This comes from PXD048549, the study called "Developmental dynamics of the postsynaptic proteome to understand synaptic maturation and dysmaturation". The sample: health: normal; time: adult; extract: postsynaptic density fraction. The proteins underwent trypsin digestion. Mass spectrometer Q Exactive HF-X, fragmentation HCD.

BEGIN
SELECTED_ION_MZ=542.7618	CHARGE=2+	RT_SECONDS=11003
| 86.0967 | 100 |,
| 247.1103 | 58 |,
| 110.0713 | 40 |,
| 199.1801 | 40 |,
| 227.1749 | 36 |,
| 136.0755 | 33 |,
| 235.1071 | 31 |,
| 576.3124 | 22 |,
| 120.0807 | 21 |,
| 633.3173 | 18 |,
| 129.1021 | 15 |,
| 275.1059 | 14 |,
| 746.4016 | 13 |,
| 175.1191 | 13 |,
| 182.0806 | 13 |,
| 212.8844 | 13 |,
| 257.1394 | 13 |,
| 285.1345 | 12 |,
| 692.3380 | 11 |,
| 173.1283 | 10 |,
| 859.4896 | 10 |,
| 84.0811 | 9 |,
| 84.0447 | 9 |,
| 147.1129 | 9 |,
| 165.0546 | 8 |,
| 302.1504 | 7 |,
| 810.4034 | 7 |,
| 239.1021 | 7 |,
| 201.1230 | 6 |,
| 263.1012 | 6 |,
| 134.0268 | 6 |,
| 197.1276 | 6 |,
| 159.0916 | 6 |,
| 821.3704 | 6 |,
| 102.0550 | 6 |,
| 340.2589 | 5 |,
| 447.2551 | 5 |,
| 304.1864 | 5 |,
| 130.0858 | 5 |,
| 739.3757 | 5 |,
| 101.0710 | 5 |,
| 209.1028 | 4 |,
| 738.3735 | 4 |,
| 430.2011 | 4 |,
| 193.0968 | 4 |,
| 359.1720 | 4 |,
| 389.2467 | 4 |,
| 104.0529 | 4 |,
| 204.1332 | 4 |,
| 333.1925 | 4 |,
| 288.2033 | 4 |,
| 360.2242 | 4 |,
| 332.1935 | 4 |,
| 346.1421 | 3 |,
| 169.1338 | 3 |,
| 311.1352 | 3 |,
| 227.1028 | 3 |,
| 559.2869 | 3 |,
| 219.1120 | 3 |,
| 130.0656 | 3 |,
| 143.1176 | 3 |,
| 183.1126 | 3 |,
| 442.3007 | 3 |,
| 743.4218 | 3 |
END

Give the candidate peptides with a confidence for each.
C(+58.01)IAYPFNAK
Assignment confidence: 98%
Alternatives: none close

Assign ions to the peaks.
147.1129: y1
332.1935: y3
576.3124: y5
739.3757: y6
810.4034: y7
275.1059: b2
346.1421: b3
129.1021: y1-H2O
130.0858: y1-NH3
201.1230: y2-NH3
559.2869: y5-NH3
134.0268: a1
247.1103: a2
359.1720: internal PFN
84.0811: imm K-NH3
86.0967: imm L/I
120.0807: imm F
136.0755: imm Y

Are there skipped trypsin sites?
It has none.

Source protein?
Calcium-dependent secretion activator 1 (Cadps, Q80TJ1, Mus musculus), residues 126 to 134 (shared; other genes: 3).

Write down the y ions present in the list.
y1, y3, y5, y6 and y7.